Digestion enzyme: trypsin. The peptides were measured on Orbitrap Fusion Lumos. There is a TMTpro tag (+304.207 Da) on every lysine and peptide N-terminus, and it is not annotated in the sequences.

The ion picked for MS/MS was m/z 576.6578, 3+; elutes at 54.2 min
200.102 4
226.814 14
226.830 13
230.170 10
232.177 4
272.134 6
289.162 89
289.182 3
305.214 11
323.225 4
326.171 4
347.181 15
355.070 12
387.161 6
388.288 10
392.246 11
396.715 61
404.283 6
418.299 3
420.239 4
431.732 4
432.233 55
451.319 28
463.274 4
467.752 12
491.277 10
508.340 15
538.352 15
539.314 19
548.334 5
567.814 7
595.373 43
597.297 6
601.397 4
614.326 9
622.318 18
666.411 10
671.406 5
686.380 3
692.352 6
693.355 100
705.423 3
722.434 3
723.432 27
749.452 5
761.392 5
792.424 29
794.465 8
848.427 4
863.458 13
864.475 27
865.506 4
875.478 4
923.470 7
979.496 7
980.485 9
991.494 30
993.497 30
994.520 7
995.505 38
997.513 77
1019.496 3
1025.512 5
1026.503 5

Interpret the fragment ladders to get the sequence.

The neutral mass calculated from the precursor m/z 576.6578 and charge 3+ is 1726.952 Da.

The y series is read from the C-terminus and starts from water plus a proton (19.018):
y1 451.319: +432.301 = K(+304.21)
y2 538.352: +87.033 = S
y3 595.373: +57.021 = G
y4 666.411: +71.038 = A
y5 723.432: +57.021 = G
y6 794.465: +71.033 = A
y7 865.506: +71.041 = A
Step from the last y ion to MH+: 862.45 = an unread stretch

b series, reading in from the N-terminus, initial value a proton (1.007):
b 491.277: +490.270 = perhaps W, or A + D, or E + G, after taking off the terminal +304.21 (order unknown)
b 622.318: +131.041 = M
b 693.355: +71.037 = A
b 792.424: +99.069 = V
b 863.458: +71.034 = A

So far the sequence reads <gap 490.270>MAVAAAGAGSK, with masses in place of the unread parts.

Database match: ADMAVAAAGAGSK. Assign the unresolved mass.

(tmtpro)-AD accounts for the 490.270 gap (calc. 490.271).
Total: 1726.953 Da calculated, 1726.952 Da from the precursor.

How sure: near certain, 99%
Peak assignments: internal AAG = 200.102; y3-H2O²⁺ = 289.182; whole tag = 305.214; y1 = 451.319; b2 = 491.277; y2 = 538.352; y3 = 595.373; b3 = 622.318; y4 = 666.411; b4 = 693.355; y5-H2O = 705.423; y5 = 723.432; b5 = 792.424; y6 = 794.465; b6 = 863.458; y7 = 865.506
Looks chimeric with: SFPLDGGR (2+, m/z 576.82): y3 = 289.162; b2 = 539.314; y6 = 614.326; b4 = 749.452; y7 = 761.392; b5 = 864.475